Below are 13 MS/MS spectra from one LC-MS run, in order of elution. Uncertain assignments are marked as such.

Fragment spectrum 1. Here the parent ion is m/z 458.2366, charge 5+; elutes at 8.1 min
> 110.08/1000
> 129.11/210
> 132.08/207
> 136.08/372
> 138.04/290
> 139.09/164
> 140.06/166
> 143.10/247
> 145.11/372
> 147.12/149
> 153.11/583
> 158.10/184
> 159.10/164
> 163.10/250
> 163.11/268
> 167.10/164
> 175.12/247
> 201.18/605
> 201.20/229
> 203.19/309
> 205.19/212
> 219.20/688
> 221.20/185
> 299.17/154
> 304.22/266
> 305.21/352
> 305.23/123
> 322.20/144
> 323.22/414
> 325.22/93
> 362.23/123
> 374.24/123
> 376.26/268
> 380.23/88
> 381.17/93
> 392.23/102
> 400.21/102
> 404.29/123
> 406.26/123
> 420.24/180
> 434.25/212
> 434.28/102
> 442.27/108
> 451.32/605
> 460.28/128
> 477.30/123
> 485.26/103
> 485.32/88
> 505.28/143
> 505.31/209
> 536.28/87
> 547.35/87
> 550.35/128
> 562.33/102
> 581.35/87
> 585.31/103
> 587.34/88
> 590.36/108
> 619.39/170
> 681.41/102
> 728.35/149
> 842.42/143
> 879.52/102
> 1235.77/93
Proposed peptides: no reliable match
Neutral mass: 2286.147 Da

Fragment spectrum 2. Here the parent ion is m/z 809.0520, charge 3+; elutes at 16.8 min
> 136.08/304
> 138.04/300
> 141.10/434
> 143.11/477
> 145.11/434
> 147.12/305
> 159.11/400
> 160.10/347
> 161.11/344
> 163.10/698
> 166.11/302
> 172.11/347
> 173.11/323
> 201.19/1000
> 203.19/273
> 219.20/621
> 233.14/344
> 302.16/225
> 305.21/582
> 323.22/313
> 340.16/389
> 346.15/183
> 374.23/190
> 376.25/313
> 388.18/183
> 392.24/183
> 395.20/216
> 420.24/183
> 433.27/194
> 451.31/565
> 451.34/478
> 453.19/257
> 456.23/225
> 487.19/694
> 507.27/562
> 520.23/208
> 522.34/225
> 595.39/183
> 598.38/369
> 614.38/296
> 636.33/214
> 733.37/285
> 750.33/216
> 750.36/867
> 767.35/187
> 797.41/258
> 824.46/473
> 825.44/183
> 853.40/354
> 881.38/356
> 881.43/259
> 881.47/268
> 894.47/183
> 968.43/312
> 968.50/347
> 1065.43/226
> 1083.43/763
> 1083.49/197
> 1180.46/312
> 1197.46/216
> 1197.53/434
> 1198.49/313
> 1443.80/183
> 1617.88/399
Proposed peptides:
- (itraq8)-SDENMSDNPYSGPEFK(itraq8)	85%
Error: -1.0 ppm
Neutral mass: 2424.134 Da
Peak labels:
> 136.08/304 "?"
> 138.04/300 "?"
> 141.10/434 "?"
> 143.11/477 "?"
> 145.11/434 "?"
> 147.12/305 "?"
> 159.11/400 "?"
> 160.10/347 "?"
> 161.11/344 "?"
> 163.10/698 "?"
> 166.11/302 "?"
> 172.11/347 "?"
> 173.11/323 "?"
> 201.19/1000 "?"
> 203.19/273 "?"
> 219.20/621 "?"
> 233.14/344 "?"
> 302.16/225 "?"
> 305.21/582 "intact tag"
> 323.22/313 "?"
> 340.16/389 "?"
> 346.15/183 "?"
> 374.23/190 "?"
> 376.25/313 "?"
> 388.18/183 "?"
> 392.24/183 "b1"
> 395.20/216 "?"
> 420.24/183 "?"
> 433.27/194 "?"
> 451.31/565 "?"
> 451.34/478 "?"
> 453.19/257 "?"
> 456.23/225 "?"
> 487.19/694 "?"
> 507.27/562 "b2"
> 520.23/208 "?"
> 522.34/225 "?"
> 595.39/183 "?"
> 598.38/369 "y2"
> 614.38/296 "?"
> 636.33/214 "?"
> 733.37/285 "?"
> 750.33/216 "?"
> 750.36/867 "b4"
> 767.35/187 "?"
> 797.41/258 "?"
> 824.46/473 "?"
> 825.44/183 "?"
> 853.40/354 "a5"
> 881.38/356 "b5"
> 881.43/259 "?"
> 881.47/268 "?"
> 894.47/183 "?"
> 968.43/312 "b6"
> 968.50/347 "?"
> 1065.43/226 "?"
> 1083.43/763 "?"
> 1083.49/197 "?"
> 1180.46/312 "b8-NH3"
> 1197.46/216 "?"
> 1197.53/434 "?"
> 1198.49/313 "?"
> 1443.80/183 "?"
> 1617.88/399 "?"

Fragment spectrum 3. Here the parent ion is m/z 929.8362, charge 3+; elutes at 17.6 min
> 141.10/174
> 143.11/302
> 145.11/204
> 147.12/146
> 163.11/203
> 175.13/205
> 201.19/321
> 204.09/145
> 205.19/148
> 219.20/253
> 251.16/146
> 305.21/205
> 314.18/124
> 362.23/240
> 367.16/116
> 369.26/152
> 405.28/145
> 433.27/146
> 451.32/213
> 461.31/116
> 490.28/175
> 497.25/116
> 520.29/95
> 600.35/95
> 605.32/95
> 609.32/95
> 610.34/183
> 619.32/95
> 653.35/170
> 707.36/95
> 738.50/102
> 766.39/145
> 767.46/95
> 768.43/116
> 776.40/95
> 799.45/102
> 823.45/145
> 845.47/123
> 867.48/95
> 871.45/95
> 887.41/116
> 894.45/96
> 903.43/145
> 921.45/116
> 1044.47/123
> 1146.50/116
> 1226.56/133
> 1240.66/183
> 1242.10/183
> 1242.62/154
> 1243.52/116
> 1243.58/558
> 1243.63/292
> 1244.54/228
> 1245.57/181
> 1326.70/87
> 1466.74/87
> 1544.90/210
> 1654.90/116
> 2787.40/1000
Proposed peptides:
- (itraq8)-GAGHTAAELK(itraq8)PNESYVMFTR	90%
Error: +8.3 ppm
Neutral mass: 2786.487 Da
Peak labels:
> 141.10/174 "?"
> 143.11/302 "?"
> 145.11/204 "?"
> 147.12/146 "?"
> 163.11/203 "?"
> 175.13/205 "?"
> 201.19/321 "?"
> 204.09/145 "?"
> 205.19/148 "?"
> 219.20/253 "?"
> 251.16/146 "?"
> 305.21/205 "intact tag"
> 314.18/124 "b4²⁺"
> 362.23/240 "b1"
> 367.16/116 "?"
> 369.26/152 "?"
> 405.28/145 "a2"
> 433.27/146 "b2"
> 451.32/213 "?"
> 461.31/116 "?"
> 490.28/175 "?"
> 497.25/116 "?"
> 520.29/95 "?"
> 600.35/95 "?"
> 605.32/95 "?"
> 609.32/95 "?"
> 610.34/183 "?"
> 619.32/95 "?"
> 653.35/170 "y5"
> 707.36/95 "?"
> 738.50/102 "?"
> 766.39/145 "?"
> 767.46/95 "?"
> 768.43/116 "?"
> 776.40/95 "?"
> 799.45/102 "b6"
> 823.45/145 "?"
> 845.47/123 "?"
> 867.48/95 "?"
> 871.45/95 "?"
> 887.41/116 "?"
> 894.45/96 "?"
> 903.43/145 "y7"
> 921.45/116 "?"
> 1044.47/123 "?"
> 1146.50/116 "?"
> 1226.56/133 "y10-NH3"
> 1240.66/183 "?"
> 1242.10/183 "?"
> 1242.62/154 "?"
> 1243.52/116 "?"
> 1243.58/558 "y10"
> 1243.63/292 "?"
> 1244.54/228 "?"
> 1245.57/181 "?"
> 1326.70/87 "?"
> 1466.74/87 "?"
> 1544.90/210 "b10"
> 1654.90/116 "?"
> 2787.40/1000 "?"

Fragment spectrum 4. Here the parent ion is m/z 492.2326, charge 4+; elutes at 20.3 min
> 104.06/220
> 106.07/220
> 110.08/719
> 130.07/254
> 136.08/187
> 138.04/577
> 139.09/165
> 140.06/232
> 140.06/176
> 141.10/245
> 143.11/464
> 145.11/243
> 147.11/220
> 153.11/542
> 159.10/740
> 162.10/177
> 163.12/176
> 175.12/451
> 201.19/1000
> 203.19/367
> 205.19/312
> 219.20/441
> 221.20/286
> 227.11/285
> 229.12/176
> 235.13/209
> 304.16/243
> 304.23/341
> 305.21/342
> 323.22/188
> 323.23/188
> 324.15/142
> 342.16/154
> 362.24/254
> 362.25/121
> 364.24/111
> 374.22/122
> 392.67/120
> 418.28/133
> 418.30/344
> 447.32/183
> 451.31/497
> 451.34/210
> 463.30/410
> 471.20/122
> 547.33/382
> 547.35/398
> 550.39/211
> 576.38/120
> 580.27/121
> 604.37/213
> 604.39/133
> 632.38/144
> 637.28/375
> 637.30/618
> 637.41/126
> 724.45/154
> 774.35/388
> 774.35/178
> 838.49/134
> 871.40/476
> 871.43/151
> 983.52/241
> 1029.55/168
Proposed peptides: no peptide assigned
Neutral mass: 1964.901 Da

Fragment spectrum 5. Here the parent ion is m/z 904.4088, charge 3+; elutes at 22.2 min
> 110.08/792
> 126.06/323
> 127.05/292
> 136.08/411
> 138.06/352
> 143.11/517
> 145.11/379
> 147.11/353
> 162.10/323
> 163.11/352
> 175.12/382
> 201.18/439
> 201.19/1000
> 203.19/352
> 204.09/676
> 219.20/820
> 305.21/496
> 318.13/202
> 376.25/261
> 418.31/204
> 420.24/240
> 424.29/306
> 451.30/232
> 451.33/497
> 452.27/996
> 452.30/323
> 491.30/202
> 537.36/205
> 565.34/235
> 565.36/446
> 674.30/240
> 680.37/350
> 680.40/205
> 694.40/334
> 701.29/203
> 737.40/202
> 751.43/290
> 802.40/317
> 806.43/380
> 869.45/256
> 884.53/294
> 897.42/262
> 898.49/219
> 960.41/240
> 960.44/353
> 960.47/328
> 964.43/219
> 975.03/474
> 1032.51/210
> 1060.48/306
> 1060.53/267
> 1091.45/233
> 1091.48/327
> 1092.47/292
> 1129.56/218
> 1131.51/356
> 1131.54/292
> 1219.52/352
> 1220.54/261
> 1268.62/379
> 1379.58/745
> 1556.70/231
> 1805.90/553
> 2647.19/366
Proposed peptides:
- (itraq8)-FIDGC(cam)YAHC(cam)QM(ox)GTQETWMR	65%
- (itraq8)-FIDGC(cam)YAHC(cam)QMGTQETWM(ox)R	25%
The doubt is over which residue is modified.
Neutral mass: 2710.205 Da
Peak labels for the leading candidate:
> 110.08/792 "?"
> 126.06/323 "?"
> 127.05/292 "?"
> 136.08/411 "?"
> 138.06/352 "?"
> 143.11/517 "?"
> 145.11/379 "?"
> 147.11/353 "?"
> 162.10/323 "?"
> 163.11/352 "?"
> 175.12/382 "y1"
> 201.18/439 "?"
> 201.19/1000 "?"
> 203.19/352 "?"
> 204.09/676 "?"
> 219.20/820 "?"
> 305.21/496 "?"
> 318.13/202 "?"
> 376.25/261 "?"
> 418.31/204 "?"
> 420.24/240 "?"
> 424.29/306 "a1"
> 451.30/232 "?"
> 451.33/497 "?"
> 452.27/996 "b1"
> 452.30/323 "?"
> 491.30/202 "?"
> 537.36/205 "?"
> 565.34/235 "?"
> 565.36/446 "b2"
> 674.30/240 "?"
> 680.37/350 "?"
> 680.40/205 "b3"
> 694.40/334 "?"
> 701.29/203 "?"
> 737.40/202 "?"
> 751.43/290 "?"
> 802.40/317 "?"
> 806.43/380 "?"
> 869.45/256 "?"
> 884.53/294 "?"
> 897.42/262 "?"
> 898.49/219 "?"
> 960.41/240 "?"
> 960.44/353 "?"
> 960.47/328 "?"
> 964.43/219 "?"
> 975.03/474 "?"
> 1032.51/210 "a6"
> 1060.48/306 "?"
> 1060.53/267 "b6"
> 1091.45/233 "?"
> 1091.48/327 "?"
> 1092.47/292 "?"
> 1129.56/218 "?"
> 1131.51/356 "?"
> 1131.54/292 "b7"
> 1219.52/352 "?"
> 1220.54/261 "?"
> 1268.62/379 "b8"
> 1379.58/745 "y11-CH4SO"
> 1556.70/231 "b10"
> 1805.90/553 "?"
> 2647.19/366 "?"

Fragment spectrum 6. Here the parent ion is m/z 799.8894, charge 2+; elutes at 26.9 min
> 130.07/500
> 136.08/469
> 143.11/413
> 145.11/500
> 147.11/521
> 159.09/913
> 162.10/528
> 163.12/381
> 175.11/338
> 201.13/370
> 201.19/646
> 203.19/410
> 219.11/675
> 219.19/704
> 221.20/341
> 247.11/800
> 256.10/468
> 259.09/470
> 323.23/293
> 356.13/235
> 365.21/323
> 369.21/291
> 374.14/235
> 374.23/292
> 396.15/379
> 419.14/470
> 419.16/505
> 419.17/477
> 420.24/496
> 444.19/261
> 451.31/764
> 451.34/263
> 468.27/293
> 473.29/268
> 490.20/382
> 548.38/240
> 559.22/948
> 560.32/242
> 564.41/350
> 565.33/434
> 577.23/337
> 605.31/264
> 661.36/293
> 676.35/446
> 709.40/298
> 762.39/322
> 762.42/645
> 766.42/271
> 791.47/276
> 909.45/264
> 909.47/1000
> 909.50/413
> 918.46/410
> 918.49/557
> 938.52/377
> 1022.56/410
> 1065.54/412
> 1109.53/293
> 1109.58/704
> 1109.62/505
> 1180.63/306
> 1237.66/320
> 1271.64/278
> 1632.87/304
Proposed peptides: none found
Neutral mass: 1597.764 Da

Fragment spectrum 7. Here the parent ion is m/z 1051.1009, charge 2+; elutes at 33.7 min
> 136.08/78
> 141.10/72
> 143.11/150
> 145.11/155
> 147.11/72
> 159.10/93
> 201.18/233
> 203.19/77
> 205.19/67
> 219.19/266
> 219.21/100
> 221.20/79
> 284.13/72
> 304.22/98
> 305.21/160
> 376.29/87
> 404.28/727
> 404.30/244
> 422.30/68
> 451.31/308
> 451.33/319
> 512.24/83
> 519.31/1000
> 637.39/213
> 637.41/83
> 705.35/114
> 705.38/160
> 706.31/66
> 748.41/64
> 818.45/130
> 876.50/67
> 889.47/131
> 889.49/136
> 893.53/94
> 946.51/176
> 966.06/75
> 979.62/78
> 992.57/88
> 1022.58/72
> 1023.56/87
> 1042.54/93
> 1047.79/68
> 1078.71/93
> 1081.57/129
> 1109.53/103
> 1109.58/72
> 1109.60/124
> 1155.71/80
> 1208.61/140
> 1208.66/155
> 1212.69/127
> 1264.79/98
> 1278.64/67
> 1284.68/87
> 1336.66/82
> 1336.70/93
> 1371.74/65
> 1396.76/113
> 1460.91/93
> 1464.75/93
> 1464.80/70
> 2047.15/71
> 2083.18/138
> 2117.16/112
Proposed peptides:
- (itraq8)-VDSVLQRETGNFK(itraq8)	35%
Neutral mass: 2100.187 Da
Peak labels:
> 136.08/78 "?"
> 141.10/72 "?"
> 143.11/150 "?"
> 145.11/155 "?"
> 147.11/72 "?"
> 159.10/93 "?"
> 201.18/233 "?"
> 203.19/77 "?"
> 205.19/67 "?"
> 219.19/266 "?"
> 219.21/100 "?"
> 221.20/79 "?"
> 284.13/72 "?"
> 304.22/98 "?"
> 305.21/160 "intact tag"
> 376.29/87 "a1"
> 404.28/727 "b1"
> 404.30/244 "?"
> 422.30/68 "?"
> 451.31/308 "?"
> 451.33/319 "?"
> 512.24/83 "?"
> 519.31/1000 "b2"
> 637.39/213 "?"
> 637.41/83 "?"
> 705.35/114 "?"
> 705.38/160 "?"
> 706.31/66 "?"
> 748.41/64 "?"
> 818.45/130 "?"
> 876.50/67 "?"
> 889.47/131 "?"
> 889.49/136 "?"
> 893.53/94 "?"
> 946.51/176 "?"
> 966.06/75 "?"
> 979.62/78 "?"
> 992.57/88 "?"
> 1022.58/72 "?"
> 1023.56/87 "?"
> 1042.54/93 "?"
> 1047.79/68 "?"
> 1078.71/93 "?"
> 1081.57/129 "?"
> 1109.53/103 "?"
> 1109.58/72 "?"
> 1109.60/124 "?"
> 1155.71/80 "?"
> 1208.61/140 "?"
> 1208.66/155 "?"
> 1212.69/127 "?"
> 1264.79/98 "?"
> 1278.64/67 "?"
> 1284.68/87 "?"
> 1336.66/82 "?"
> 1336.70/93 "?"
> 1371.74/65 "b10-H2O"
> 1396.76/113 "y9"
> 1460.91/93 "?"
> 1464.75/93 "?"
> 1464.80/70 "?"
> 2047.15/71 "?"
> 2083.18/138 "?"
> 2117.16/112 "?"

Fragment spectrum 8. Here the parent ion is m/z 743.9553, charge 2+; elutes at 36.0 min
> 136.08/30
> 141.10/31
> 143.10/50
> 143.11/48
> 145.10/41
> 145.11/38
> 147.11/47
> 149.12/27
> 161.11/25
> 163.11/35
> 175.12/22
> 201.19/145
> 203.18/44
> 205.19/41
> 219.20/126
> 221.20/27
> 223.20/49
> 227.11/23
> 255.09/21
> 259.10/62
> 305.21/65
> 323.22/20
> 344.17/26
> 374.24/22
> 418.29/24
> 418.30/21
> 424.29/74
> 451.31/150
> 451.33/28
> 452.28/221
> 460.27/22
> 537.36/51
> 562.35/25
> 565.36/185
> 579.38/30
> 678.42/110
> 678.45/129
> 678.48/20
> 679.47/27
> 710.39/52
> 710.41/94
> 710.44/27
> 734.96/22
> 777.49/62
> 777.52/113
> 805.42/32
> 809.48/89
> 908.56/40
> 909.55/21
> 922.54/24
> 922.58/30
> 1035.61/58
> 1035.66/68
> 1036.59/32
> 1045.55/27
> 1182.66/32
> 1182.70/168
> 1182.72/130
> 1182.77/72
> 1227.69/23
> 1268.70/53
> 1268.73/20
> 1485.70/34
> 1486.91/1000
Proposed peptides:
- (itraq8)-FLLVMQK(itraq8)	90%
Error: -16.3 ppm
Neutral mass: 1485.896 Da
Peak labels:
> 136.08/30 "?"
> 141.10/31 "?"
> 143.10/50 "?"
> 143.11/48 "?"
> 145.10/41 "?"
> 145.11/38 "?"
> 147.11/47 "?"
> 149.12/27 "?"
> 161.11/25 "?"
> 163.11/35 "?"
> 175.12/22 "?"
> 201.19/145 "?"
> 203.18/44 "?"
> 205.19/41 "?"
> 219.20/126 "?"
> 221.20/27 "?"
> 223.20/49 "?"
> 227.11/23 "?"
> 255.09/21 "?"
> 259.10/62 "?"
> 305.21/65 "intact tag"
> 323.22/20 "?"
> 344.17/26 "?"
> 374.24/22 "?"
> 418.29/24 "?"
> 418.30/21 "?"
> 424.29/74 "a1"
> 451.31/150 "y1"
> 451.33/28 "?"
> 452.28/221 "b1"
> 460.27/22 "?"
> 537.36/51 "?"
> 562.35/25 "y2-NH3"
> 565.36/185 "b2"
> 579.38/30 "y2"
> 678.42/110 "?"
> 678.45/129 "b3"
> 678.48/20 "?"
> 679.47/27 "?"
> 710.39/52 "?"
> 710.41/94 "y3"
> 710.44/27 "?"
> 734.96/22 "precursor-H2O²⁺"
> 777.49/62 "?"
> 777.52/113 "b4"
> 805.42/32 "?"
> 809.48/89 "y4"
> 908.56/40 "b5"
> 909.55/21 "?"
> 922.54/24 "?"
> 922.58/30 "y5"
> 1035.61/58 "?"
> 1035.66/68 "y6"
> 1036.59/32 "?"
> 1045.55/27 "?"
> 1182.66/32 "?"
> 1182.70/168 "?"
> 1182.72/130 "?"
> 1182.77/72 "?"
> 1227.69/23 "?"
> 1268.70/53 "?"
> 1268.73/20 "?"
> 1485.70/34 "?"
> 1486.91/1000 "?"

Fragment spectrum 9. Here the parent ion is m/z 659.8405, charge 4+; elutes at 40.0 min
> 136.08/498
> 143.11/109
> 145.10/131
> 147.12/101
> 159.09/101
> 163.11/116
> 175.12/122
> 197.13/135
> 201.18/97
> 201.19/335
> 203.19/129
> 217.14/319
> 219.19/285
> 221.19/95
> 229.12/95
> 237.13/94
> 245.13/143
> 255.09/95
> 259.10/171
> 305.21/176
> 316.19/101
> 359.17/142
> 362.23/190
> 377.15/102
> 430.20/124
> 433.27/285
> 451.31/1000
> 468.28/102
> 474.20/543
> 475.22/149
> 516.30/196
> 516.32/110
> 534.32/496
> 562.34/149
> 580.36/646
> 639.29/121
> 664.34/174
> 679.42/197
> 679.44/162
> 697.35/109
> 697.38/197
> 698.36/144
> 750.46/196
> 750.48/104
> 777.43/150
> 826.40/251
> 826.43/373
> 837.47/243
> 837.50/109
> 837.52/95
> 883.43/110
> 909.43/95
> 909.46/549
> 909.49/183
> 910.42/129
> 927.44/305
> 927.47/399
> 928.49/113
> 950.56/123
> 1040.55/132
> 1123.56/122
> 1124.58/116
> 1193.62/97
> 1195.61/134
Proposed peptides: unknown
Neutral mass: 2635.333 Da

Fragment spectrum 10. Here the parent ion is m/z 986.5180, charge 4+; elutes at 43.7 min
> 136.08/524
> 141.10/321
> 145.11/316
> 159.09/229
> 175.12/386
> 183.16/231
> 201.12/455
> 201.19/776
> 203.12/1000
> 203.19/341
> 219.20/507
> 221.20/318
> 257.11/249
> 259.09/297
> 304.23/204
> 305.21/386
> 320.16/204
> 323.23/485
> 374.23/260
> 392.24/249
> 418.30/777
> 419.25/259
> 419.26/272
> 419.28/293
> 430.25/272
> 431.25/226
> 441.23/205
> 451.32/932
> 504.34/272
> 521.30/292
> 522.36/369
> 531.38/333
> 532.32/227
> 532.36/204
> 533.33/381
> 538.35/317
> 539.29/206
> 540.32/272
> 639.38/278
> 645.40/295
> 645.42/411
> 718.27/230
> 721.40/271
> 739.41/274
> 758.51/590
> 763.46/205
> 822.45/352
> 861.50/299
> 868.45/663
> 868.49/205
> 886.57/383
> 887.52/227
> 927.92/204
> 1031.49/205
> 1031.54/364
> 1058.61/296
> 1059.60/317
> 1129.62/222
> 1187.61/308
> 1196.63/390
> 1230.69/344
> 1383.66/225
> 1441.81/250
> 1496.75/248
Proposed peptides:
- (itraq8)-ELSMSIRRTIENNEEAEM(ox)SQVIWNSHSK(itraq8)	35%
- (itraq8)-ELSM(ox)SIRRTIENNEEAEMSQVIWNSHSK(itraq8)	20%
The doubt is over which residue is modified.
Neutral mass: 3942.043 Da
Peak labels for the leading candidate:
> 136.08/524 "?"
> 141.10/321 "?"
> 145.11/316 "?"
> 159.09/229 "immonium W"
> 175.12/386 "?"
> 183.16/231 "?"
> 201.12/455 "?"
> 201.19/776 "?"
> 203.12/1000 "?"
> 203.19/341 "?"
> 219.20/507 "?"
> 221.20/318 "?"
> 257.11/249 "?"
> 259.09/297 "?"
> 304.23/204 "?"
> 305.21/386 "intact tag"
> 320.16/204 "?"
> 323.23/485 "?"
> 374.23/260 "?"
> 392.24/249 "?"
> 418.30/777 "?"
> 419.25/259 "?"
> 419.26/272 "?"
> 419.28/293 "?"
> 430.25/272 "?"
> 431.25/226 "?"
> 441.23/205 "?"
> 451.32/932 "y1"
> 504.34/272 "?"
> 521.30/292 "?"
> 522.36/369 "?"
> 531.38/333 "?"
> 532.32/227 "?"
> 532.36/204 "?"
> 533.33/381 "?"
> 538.35/317 "y2"
> 539.29/206 "?"
> 540.32/272 "?"
> 639.38/278 "b8²⁺"
> 645.40/295 "?"
> 645.42/411 "?"
> 718.27/230 "?"
> 721.40/271 "?"
> 739.41/274 "?"
> 758.51/590 "?"
> 763.46/205 "?"
> 822.45/352 "?"
> 861.50/299 "?"
> 868.45/663 "?"
> 868.49/205 "?"
> 886.57/383 "?"
> 887.52/227 "?"
> 927.92/204 "?"
> 1031.49/205 "?"
> 1031.54/364 "?"
> 1058.61/296 "?"
> 1059.60/317 "?"
> 1129.62/222 "?"
> 1187.61/308 "?"
> 1196.63/390 "?"
> 1230.69/344 "?"
> 1383.66/225 "?"
> 1441.81/250 "?"
> 1496.75/248 "?"

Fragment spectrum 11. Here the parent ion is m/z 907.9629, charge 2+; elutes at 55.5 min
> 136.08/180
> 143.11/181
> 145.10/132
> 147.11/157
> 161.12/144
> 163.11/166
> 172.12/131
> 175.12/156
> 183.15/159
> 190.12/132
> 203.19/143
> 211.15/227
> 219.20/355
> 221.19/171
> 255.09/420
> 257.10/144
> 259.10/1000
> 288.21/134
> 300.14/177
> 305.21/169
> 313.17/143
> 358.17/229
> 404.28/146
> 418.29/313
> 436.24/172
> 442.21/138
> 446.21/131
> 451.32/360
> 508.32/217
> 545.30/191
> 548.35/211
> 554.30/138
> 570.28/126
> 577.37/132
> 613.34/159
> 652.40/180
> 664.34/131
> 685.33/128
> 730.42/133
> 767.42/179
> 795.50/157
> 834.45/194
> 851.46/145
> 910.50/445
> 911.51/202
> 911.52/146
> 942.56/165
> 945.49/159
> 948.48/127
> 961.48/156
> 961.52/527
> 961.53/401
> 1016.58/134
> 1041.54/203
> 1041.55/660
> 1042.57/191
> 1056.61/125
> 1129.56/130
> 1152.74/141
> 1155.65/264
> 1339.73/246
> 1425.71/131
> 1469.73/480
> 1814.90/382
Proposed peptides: no reliable match
Neutral mass: 1813.911 Da

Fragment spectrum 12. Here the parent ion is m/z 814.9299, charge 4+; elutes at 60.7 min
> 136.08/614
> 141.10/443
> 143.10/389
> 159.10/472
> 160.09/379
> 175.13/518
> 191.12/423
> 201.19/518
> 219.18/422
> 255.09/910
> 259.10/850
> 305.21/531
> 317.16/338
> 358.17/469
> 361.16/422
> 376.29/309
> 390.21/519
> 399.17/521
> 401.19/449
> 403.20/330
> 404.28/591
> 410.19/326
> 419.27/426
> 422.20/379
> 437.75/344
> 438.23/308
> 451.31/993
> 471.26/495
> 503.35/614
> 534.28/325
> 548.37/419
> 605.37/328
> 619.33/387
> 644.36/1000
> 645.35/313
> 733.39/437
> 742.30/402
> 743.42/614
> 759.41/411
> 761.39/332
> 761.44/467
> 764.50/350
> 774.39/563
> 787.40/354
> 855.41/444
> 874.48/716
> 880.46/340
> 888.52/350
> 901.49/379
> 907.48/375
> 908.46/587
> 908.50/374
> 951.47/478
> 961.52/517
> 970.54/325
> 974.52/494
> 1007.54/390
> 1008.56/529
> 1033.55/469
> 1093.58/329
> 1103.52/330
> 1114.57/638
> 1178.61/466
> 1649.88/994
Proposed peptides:
- (itraq8)-VVEEFVM(ox)EQPVPPYLFAFAVGQLGNR	90%
Error: -1.2 ppm
Neutral mass: 3255.690 Da
Peak labels:
> 136.08/614 "?"
> 141.10/443 "?"
> 143.10/389 "?"
> 159.10/472 "?"
> 160.09/379 "?"
> 175.13/518 "?"
> 191.12/423 "?"
> 201.19/518 "?"
> 219.18/422 "?"
> 255.09/910 "?"
> 259.10/850 "?"
> 305.21/531 "intact tag"
> 317.16/338 "?"
> 358.17/469 "?"
> 361.16/422 "?"
> 376.29/309 "a1"
> 390.21/519 "?"
> 399.17/521 "?"
> 401.19/449 "?"
> 403.20/330 "?"
> 404.28/591 "b1"
> 410.19/326 "?"
> 419.27/426 "?"
> 422.20/379 "?"
> 437.75/344 "?"
> 438.23/308 "?"
> 451.31/993 "?"
> 471.26/495 "?"
> 503.35/614 "b2"
> 534.28/325 "?"
> 548.37/419 "?"
> 605.37/328 "?"
> 619.33/387 "?"
> 644.36/1000 "?"
> 645.35/313 "?"
> 733.39/437 "?"
> 742.30/402 "?"
> 743.42/614 "y7"
> 759.41/411 "?"
> 761.39/332 "?"
> 761.44/467 "b4"
> 764.50/350 "?"
> 774.39/563 "?"
> 787.40/354 "?"
> 855.41/444 "?"
> 874.48/716 "?"
> 880.46/340 "?"
> 888.52/350 "?"
> 901.49/379 "?"
> 907.48/375 "?"
> 908.46/587 "?"
> 908.50/374 "b5"
> 951.47/478 "?"
> 961.52/517 "y9"
> 970.54/325 "?"
> 974.52/494 "?"
> 1007.54/390 "?"
> 1008.56/529 "?"
> 1033.55/469 "?"
> 1093.58/329 "?"
> 1103.52/330 "?"
> 1114.57/638 "?"
> 1178.61/466 "?"
> 1649.88/994 "y15"

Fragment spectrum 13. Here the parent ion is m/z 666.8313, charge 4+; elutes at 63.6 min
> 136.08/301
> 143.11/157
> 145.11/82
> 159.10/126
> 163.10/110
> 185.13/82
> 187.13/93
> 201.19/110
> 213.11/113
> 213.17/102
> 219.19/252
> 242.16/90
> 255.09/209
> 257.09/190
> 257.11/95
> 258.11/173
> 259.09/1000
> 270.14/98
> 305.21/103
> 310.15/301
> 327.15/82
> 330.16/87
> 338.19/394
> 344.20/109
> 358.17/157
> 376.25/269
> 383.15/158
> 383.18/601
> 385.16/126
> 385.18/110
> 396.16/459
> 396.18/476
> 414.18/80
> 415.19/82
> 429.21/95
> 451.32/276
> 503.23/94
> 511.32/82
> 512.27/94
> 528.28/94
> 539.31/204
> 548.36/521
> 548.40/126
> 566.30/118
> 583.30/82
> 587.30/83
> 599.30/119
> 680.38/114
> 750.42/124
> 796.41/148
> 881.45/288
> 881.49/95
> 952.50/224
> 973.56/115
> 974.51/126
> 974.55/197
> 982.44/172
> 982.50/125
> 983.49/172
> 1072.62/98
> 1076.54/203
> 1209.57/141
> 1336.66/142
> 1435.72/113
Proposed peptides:
- (itraq8)-AYQEADVAGLYNLAMAIIDYR	90%
Error: -22.9 ppm
Neutral mass: 2663.296 Da
Peak labels:
> 136.08/301 "?"
> 143.11/157 "?"
> 145.11/82 "?"
> 159.10/126 "?"
> 163.10/110 "?"
> 185.13/82 "?"
> 187.13/93 "?"
> 201.19/110 "?"
> 213.11/113 "?"
> 213.17/102 "?"
> 219.19/252 "?"
> 242.16/90 "?"
> 255.09/209 "?"
> 257.09/190 "?"
> 257.11/95 "?"
> 258.11/173 "?"
> 259.09/1000 "?"
> 270.14/98 "?"
> 305.21/103 "intact tag"
> 310.15/301 "?"
> 327.15/82 "?"
> 330.16/87 "?"
> 338.19/394 "?"
> 344.20/109 "?"
> 358.17/157 "?"
> 376.25/269 "b1"
> 383.15/158 "?"
> 383.18/601 "?"
> 385.16/126 "?"
> 385.18/110 "?"
> 396.16/459 "?"
> 396.18/476 "?"
> 414.18/80 "?"
> 415.19/82 "?"
> 429.21/95 "?"
> 451.32/276 "?"
> 503.23/94 "?"
> 511.32/82 "a2"
> 512.27/94 "?"
> 528.28/94 "?"
> 539.31/204 "b2"
> 548.36/521 "?"
> 548.40/126 "?"
> 566.30/118 "y4"
> 583.30/82 "?"
> 587.30/83 "?"
> 599.30/119 "?"
> 680.38/114 "?"
> 750.42/124 "y6"
> 796.41/148 "b4"
> 881.45/288 "y7"
> 881.49/95 "?"
> 952.50/224 "y8"
> 973.56/115 "?"
> 974.51/126 "?"
> 974.55/197 "?"
> 982.44/172 "?"
> 982.50/125 "?"
> 983.49/172 "?"
> 1072.62/98 "?"
> 1076.54/203 "?"
> 1209.57/141 "?"
> 1336.66/142 "?"
> 1435.72/113 "?"

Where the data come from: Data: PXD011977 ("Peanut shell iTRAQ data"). Species sampled: Arachis hypogaea. Experimental condition: run type: fraction series; material: shell; extract: high-pH reversed-phase peptide fraction; itraq channels: mixed treatment conditions. Proteins were subjected to digestion with trypsin. Acquired on TripleTOF 5600.